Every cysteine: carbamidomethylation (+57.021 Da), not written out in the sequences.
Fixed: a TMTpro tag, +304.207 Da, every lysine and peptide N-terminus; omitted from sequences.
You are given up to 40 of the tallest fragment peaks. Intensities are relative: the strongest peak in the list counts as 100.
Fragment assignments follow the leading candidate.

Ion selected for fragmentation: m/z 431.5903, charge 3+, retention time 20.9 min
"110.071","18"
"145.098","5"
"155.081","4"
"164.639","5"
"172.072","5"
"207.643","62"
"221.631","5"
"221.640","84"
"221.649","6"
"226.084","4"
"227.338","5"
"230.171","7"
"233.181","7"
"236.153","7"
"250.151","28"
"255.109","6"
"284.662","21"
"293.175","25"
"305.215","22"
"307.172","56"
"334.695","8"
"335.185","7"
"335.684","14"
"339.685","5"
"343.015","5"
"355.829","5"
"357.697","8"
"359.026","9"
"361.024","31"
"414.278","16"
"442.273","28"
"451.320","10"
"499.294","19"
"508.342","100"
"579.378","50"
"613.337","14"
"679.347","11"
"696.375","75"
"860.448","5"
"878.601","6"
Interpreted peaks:
451.320 → y1 +K
508.342 → y2 +G
579.378 → y3 +A
442.273 → b1 +H
221.640 → b1 2+
499.294 → b2 +G
250.151 → b2 2+
613.337 → b3 +N
307.172 → b3 2+
357.697 → b4 2+ +T
696.375 → b4-H2O
414.278 → a1
172.072 → int. GN
110.071 → immonium H
305.215 → tag ion
Sequence: HGNTAGK (firm, 99%)
Mods: only the fixed ones
Formula: C43[13C]14H95N13[15N]4O16
Theoretical neutral mass: 1291.7494 Da
Explained intensity: 66%
Cleavages seen: 6 of 6
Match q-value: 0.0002
Source protein: Copine 4 (Cpne4, A0ABK0LVU1)
Organism: Rattus norvegicus
Measured neutral mass: 1291.749 Da
Order not shown by the fragments: none

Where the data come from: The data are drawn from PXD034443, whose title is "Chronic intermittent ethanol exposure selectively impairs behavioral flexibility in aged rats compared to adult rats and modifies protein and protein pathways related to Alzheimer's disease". Organism: Rattus norvegicus. Sample details: material: hippocampus; time: aged (70 weeks old at start); tmt mix: ethanol gavage and water gavage rats; fraction: 4. The protein sample was treated with trypsin for digestion. The mass spectrometer used for acquisition was Q Exactive HF.